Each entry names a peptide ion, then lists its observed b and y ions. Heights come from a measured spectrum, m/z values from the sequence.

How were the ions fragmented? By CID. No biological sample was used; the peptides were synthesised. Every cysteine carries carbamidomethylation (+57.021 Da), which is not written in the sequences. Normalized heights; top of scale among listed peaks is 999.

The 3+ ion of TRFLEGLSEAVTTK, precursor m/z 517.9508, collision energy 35
147.1128	19	y1
175.1077	64	y3 2+
203.1159	42	b3 2+
248.1605	106	y2
258.1561	85	b2
259.6579	15	b4 2+
260.1605	37	y5 2+
324.1792	89	b5 2+
324.6818	89	y6 2+
349.2082	475	y3
368.1978	580	y7 2+
405.2245	124	b3
409.2320	999	b7 2+
424.7398	180	y8 2+
448.2766	495	y4
452.7480	407	b8 2+
453.2505	367	y9 2+
518.3085	15	b4
519.3137	37	y5
552.7878	564	b10 2+
574.3139	47	y11 2+
602.3220	578	b11 2+
647.3511	277	b5
648.3563	583	y6
652.8459	182	b12 2+
703.3698	176	b13 2+
704.3726	258	b6
735.3883	904	y7
817.4567	447	b7
848.4724	16	y8
904.4887	108	b8
905.4938	77	y9
1033.5312	7	b9
1034.5364	4	y10
1104.5684	3	b10
1147.6205	4	y11

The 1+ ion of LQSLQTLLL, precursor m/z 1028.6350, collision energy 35
329.1819	31	b3
442.2660	25	b4
459.3177	4	y4
570.3246	137	b5
587.3763	41	y5
671.3723	125	b6
700.4603	36	y6
784.4564	648	b7
787.4924	29	y7
897.5404	999	b8
915.5510	124	y8

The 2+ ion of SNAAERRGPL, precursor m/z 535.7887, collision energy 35
202.0822	164	b2
229.1547	71	y2
273.1194	169	b3
286.1761	61	y3
299.6928	999	y5 2+
315.1537	12	b6 2+
344.1565	36	b4
364.2141	19	y6 2+
393.2043	296	b7 2+
399.7327	84	y7 2+
421.7150	225	b8 2+
435.2512	148	y8 2+
442.2773	173	y4
470.2414	368	b9 2+
473.1991	121	b5
492.2727	91	y9 2+
598.3784	534	y5
629.3002	72	b6
727.4210	10	y6
785.4012	37	b7
798.4581	32	y7
842.4227	7	b8
869.4952	14	y8
939.4755	1	b9

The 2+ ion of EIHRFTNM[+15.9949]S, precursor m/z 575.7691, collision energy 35
243.1339	15	b2
253.0853	99	y2
342.1848	2	b5 2+
367.1282	176	y3
380.1928	142	b3
449.7301	122	b7 2+
454.7058	999	y7 2+
468.1759	107	y4
511.2478	212	y8 2+
523.2478	879	b8 2+
536.2939	204	b4
615.2443	134	y5
683.3624	113	b5
771.3454	369	y6
784.4100	182	b6
898.4530	130	b7
908.4043	161	y7
1021.4884	1	y8
1045.4884	10	b8

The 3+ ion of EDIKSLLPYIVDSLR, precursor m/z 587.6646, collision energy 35
175.1190	40	y1
245.0768	10	b2
287.1476	2	b5 2+
288.2030	35	y2
295.1689	66	y5 2+
351.7109	136	y6 2+
358.1609	16	b3
375.2350	400	y3
400.2316	26	b7 2+
433.2425	4	y7 2+
448.7580	100	b8 2+
481.7689	999	y8 2+
486.2558	9	b4
490.2620	525	y4
530.2897	235	b9 2+
538.3110	52	y9 2+
573.2878	93	b5
589.3304	7	y5
636.3659	218	b11 2+
638.3690	9	y11 2+
686.3719	29	b6
693.8794	44	b12 2+
702.4145	294	y6
702.4165	294	y12 2+
737.3954	42	b13 2+
758.9585	43	y13 2+
793.9374	38	b14 2+
799.4560	431	b7
816.4720	13	y14 2+
865.4778	83	y7
896.5088	7	b8
962.5306	62	y8
1059.5721	157	b9
1075.6146	1	y9
1172.6561	30	b10
1271.7246	1	b11

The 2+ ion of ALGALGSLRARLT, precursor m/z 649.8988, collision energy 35
185.1284	8	b2
233.1496	13	y2
242.1499	137	b3
313.1870	135	b4
365.2401	19	y6 2+
389.2507	29	y3
408.7561	19	y7 2+
420.2585	6	b9 2+
426.2711	46	b5
437.2669	18	y8 2+
460.2878	97	y4
483.2926	13	b6
493.8089	34	y9 2+
529.3275	25	y10 2+
533.8276	999	b11 2+
557.8382	129	y11 2+
570.3246	20	b7
590.3697	335	b12 2+
614.3802	36	y12 2+
616.3889	16	y5
683.4086	5	b8
729.4730	11	y6
816.5050	13	y7
839.5098	100	b9
873.5265	46	y8
910.5469	36	b10
986.6105	23	y9
1057.6477	3	y10
1066.6479	7	b11
1114.6691	18	y11
1179.7321	9	b12

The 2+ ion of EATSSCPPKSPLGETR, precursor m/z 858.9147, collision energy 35
276.1666	140	y2
302.1347	8	b3
389.1667	7	b4
405.2092	9	y3
444.2509	11	y8 2+
462.2307	38	y4
476.1987	12	b5
523.2346	6	b10 2+
541.3036	220	y10 2+
575.3148	12	y5
621.3190	88	y11 2+
628.3030	6	b12 2+
636.2294	30	b6
664.8350	45	y12 2+
672.3675	312	y6
708.3510	73	y13 2+
721.3350	1	b14 2+
733.2821	5	b7
758.8749	61	y14 2+
759.3995	373	y7
771.8589	9	b15 2+
794.3934	102	y15 2+
830.3349	27	b8
887.4945	26	y8
958.4299	11	b9
984.5472	161	y9
1045.4619	72	b10
1081.6000	999	y10
1142.5146	5	b11
1241.6307	92	y11
1255.5988	20	b12
1312.6201	7	b13
1328.6627	43	y12
1415.6947	17	y13
1441.6627	105	b14
1516.7424	3	y14
1542.7104	7	b15

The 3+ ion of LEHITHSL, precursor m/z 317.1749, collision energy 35
110.0706	11	imm. H
132.1019	31	y1
190.6001	29	b3 2+
219.1339	82	y2
229.1239	1	y4 2+
243.1339	25	b2
247.1421	3	b4 2+
285.6659	104	y5 2+
297.6659	25	b5 2+
354.1954	60	y6 2+
356.1928	6	y3
366.1954	158	b6 2+
380.1928	88	b3
409.7114	839	b7 2+
418.7167	999	y7 2+
457.2405	54	y4
493.2769	2	b4
570.3246	26	y5
594.3246	11	b5

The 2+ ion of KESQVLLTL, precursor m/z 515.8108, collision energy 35
233.1496	590	y2
237.1214	1	b4 2+
258.1448	8	b2
343.1976	57	b6 2+
345.1768	18	b3
346.2336	197	y3
399.7396	53	b7 2+
450.2635	548	b8 2+
459.3177	250	y4
473.2354	51	b4
558.3861	56	y5
572.3038	310	b5
685.3879	407	b6
686.4447	137	y6
773.4767	18	y7
798.4720	999	b7
899.5197	285	b8

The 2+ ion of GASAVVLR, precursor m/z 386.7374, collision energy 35
129.0659	121	b2
175.1190	484	y1
216.0979	135	b3
243.6736	24	y4 2+
279.1921	5	y5 2+
287.1350	403	b4
288.2030	307	y2
322.7081	644	y6 2+
358.2267	254	y7 2+
485.2718	278	b6
486.3398	999	y4
557.3770	260	y5
598.3559	252	b7
644.4090	648	y6

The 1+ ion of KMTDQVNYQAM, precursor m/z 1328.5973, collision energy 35
476.2173	65	b4
512.2173	11	y4
604.2759	48	b5
626.2603	22	y5
703.3444	292	b6
725.3287	14	y6
817.3873	191	b7
853.3873	126	y7
968.4142	11	y8
980.4506	525	b8
1069.4619	25	y9
1108.5092	805	b9
1179.5463	999	b10
1200.5023	53	y10

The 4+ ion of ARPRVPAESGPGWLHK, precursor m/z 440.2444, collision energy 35
133.0901	1	y3 3+
147.1128	21	y1
161.1046	1	b4 3+
163.1028	1	b3 2+
194.1274	1	b5 3+
195.1165	2	y4 3+
199.1315	15	y3 2+
214.1237	1	y5 3+
226.4784	2	b6 3+
228.1455	9	b2
241.1533	16	b4 2+
246.4746	2	y6 3+
250.1574	1	b7 3+
265.4818	1	y7 3+
284.1717	64	y2
290.6875	7	b5 2+
292.1712	34	y4 2+
293.1716	4	b8 3+
320.6819	3	y5 2+
322.1823	7	b9 3+
325.1983	3	b3
337.5067	3	y9 3+
339.2139	5	b6 2+
341.1894	10	b10 3+
361.1857	11	y10 3+
369.2083	128	y6 2+
373.5403	10	b11 3+
374.7325	54	b7 2+
392.5475	14	b12 3+
393.5366	10	y11 3+
397.2558	134	y3
397.7190	134	y7 2+
426.5594	11	y12 3+
454.5739	22	b13 3+
481.2994	5	b4
482.7698	43	b9 2+
492.2686	3	b14 3+
505.7563	5	y9 2+
511.2805	999	b10 2+
537.9550	56	b15 3+
541.2749	4	y10 2+
559.8069	13	b11 2+
562.9777	15	y15 3+
580.3678	8	b5
583.3351	75	y4
588.3176	406	b12 2+
589.8013	78	y11 2+
639.3355	6	y12 2+
640.3566	179	y5
677.4205	1	b6
681.3573	97	b13 2+
717.3860	3	y13 2+
737.8993	113	b14 2+
794.4308	11	y7
877.5002	1	b8
881.4628	2	y8
1010.5054	1	y9
1021.5538	1	b10
1081.5425	1	y10

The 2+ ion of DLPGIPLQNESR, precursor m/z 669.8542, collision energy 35
229.1183	4	b2
262.1510	4	y2
326.1711	2	b3
373.6932	1	y6 2+
383.1925	40	b4
391.1936	2	y3
422.2196	2	y7 2+
496.2766	265	b5
505.2365	8	y4
507.2724	1	y9 2+
555.7988	999	y10 2+
593.3293	3	b6
612.3408	9	y11 2+
633.2951	6	y5
706.4134	1	b7
746.3792	3	y6
834.4720	6	b8
843.4319	616	y7
948.5149	3	b9
956.5160	7	y8
1013.5374	9	y9
1077.5575	5	b10
1110.5902	20	y10
1164.5895	2	b11